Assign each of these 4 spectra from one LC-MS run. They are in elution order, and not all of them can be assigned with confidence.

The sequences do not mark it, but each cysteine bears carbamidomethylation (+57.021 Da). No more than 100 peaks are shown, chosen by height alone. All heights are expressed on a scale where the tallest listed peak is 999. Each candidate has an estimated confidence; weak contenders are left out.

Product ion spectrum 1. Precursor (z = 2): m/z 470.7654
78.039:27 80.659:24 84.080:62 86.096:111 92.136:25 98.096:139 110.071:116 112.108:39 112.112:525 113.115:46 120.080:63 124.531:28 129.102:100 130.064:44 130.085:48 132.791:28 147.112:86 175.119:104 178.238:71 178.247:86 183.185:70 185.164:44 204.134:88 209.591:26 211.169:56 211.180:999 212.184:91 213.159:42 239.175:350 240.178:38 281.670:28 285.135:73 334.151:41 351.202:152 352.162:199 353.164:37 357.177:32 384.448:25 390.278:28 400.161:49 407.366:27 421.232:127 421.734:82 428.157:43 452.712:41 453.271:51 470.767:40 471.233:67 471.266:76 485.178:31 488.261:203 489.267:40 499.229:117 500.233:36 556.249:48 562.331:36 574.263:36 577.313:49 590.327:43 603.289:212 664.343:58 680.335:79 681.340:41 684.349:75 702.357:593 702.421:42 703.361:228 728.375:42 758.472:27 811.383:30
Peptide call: [+26.0157]-VLVDHFGK
ID confidence: 50%
Next best: -
Precursor neutral mass: 939.516 Da
Fragment matches: a2 211.180, y6 702.357, b2 239.175, y6 isotope 703.361, y5 603.289, y4 488.261, int VDH 352.162, y3 351.202, a1 98.096, int VDHF 499.229, immonium H 110.071, immonium L/I 86.096, y1-H2O 129.102, a2 isotope 212.184, y2 204.134, y1 147.112, y6-H2O 684.349, int HF 285.135, immonium F 120.080, immonium K-NH3 84.080, b4 453.271, int DHF 400.161, y1-NH3 130.085, int LV-CO 185.164, b5 590.327, int LV 213.159, y4 isotope 489.267, prec++ 470.767, b2 isotope 240.178, int VDH isotope 353.164, a5 562.331, int VDHF isotope 500.233

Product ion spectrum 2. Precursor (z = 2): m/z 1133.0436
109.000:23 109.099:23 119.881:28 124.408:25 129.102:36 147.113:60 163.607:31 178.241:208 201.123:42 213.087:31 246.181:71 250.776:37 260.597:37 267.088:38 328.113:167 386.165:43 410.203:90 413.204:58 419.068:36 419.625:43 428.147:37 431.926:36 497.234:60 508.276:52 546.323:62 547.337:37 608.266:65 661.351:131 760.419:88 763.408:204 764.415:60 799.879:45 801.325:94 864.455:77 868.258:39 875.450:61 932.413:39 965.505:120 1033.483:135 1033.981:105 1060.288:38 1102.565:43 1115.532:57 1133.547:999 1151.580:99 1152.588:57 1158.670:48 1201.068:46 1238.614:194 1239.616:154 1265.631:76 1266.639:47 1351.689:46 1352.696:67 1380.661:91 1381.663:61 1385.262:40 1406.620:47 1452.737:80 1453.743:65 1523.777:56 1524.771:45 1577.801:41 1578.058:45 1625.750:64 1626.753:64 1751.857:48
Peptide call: AGEQGANNATLSWTTPTLNYR
ID confidence: 99%
Next best: -
Bonds covered: 10 of 20 | Precursor neutral mass: 2264.073 Da
Fragment matches: y6 763.408, y10 1238.614, y10 isotope 1239.616, y8 965.505, y9 1151.580, y12 1452.737, y7 864.455, y11 isotope 1352.696, y12 isotope 1453.743, y6 isotope 764.415, y9 isotope 1152.588, y13 1523.777, y15 1751.857, y11 1351.689, y13 isotope 1524.771, b4 386.165

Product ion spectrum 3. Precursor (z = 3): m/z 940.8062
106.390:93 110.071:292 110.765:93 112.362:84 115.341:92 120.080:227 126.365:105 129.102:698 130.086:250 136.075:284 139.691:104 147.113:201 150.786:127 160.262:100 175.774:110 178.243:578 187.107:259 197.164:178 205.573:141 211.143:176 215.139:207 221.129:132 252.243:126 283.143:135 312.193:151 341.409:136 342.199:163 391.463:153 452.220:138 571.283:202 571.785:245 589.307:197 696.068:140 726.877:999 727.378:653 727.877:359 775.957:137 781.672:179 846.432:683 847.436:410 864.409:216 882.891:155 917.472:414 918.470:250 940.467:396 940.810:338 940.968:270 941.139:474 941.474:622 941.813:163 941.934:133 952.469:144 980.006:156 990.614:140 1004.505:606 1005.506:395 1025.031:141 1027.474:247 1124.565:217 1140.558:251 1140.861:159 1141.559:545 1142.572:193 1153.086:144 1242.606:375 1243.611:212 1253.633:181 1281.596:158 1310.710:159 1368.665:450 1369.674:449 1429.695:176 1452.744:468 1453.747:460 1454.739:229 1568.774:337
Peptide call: KIESNEYYLIDPLTHSAPYLTN[-17.0265]GAK
ID confidence: 35%
Next best: -
Precursor neutral mass: 2819.397 Da
Fragment matches: y14++ 726.877, y1-H2O 129.102, y8 846.432, y14++ isotope 727.378, prec+++ 2nd isotope 941.474, y10 1004.505, y11 1141.559, prec+++ isotope 941.139, y14 1452.744, y14 isotope 1453.747, b11 1368.665, b11 isotope 1369.674, y9 917.472, y8 isotope 847.436, y10 isotope 1005.506, y12 1242.606, y14++ 2nd isotope 727.877, prec+++ 940.810, immonium H 110.071, immonium Y 136.075, b9 1140.558, y1-NH3 130.086, y9 isotope 918.470, b8 1027.474, y11++ isotope 571.785, y14 2nd isotope 1454.739, b7 864.409, y12 isotope 1243.611, int LT 215.139, y11++ 571.283, y1 147.113, y11 isotope 1142.572, b10 1253.633, int PL 211.143, int LID 342.199, prec+++ 3rd isotope 941.813, y23-NH3++ 1281.596, int PLT 312.193, b16++ 952.469

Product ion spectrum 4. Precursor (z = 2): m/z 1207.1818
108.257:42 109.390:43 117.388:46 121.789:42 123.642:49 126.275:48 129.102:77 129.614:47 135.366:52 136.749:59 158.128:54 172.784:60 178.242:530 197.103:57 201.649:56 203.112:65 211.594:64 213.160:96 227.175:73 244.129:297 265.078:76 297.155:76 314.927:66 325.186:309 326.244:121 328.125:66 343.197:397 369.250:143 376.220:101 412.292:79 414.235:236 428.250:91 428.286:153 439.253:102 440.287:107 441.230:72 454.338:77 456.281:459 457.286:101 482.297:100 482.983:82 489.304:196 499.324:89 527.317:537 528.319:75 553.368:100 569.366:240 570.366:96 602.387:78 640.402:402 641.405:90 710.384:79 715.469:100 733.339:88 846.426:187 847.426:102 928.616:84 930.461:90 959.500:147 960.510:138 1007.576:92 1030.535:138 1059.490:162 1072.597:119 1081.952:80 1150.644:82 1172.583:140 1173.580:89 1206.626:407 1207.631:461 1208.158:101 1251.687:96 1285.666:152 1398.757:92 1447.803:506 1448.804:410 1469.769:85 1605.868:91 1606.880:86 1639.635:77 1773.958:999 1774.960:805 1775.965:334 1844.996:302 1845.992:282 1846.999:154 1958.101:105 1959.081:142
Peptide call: unknown
Precursor neutral mass: 2412.349 Da

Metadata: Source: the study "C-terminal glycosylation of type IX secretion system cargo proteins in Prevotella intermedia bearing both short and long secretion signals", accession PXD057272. Material from Prevotella intermedia ATCC 25611 = DSM 20706 was analysed. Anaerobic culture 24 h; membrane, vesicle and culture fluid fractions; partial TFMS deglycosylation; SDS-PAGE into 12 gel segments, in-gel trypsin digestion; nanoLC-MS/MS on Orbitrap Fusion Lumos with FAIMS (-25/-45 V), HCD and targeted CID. Experimental condition: strain: ATCC 25611; medium: brain-heart infusion and tryptic soy broth with hemin, vitamin K and cysteine; time: 24 h growth. Protease for the digest: trypsin. Mass spectrometer Orbitrap Fusion Lumos, fragmentation HCD.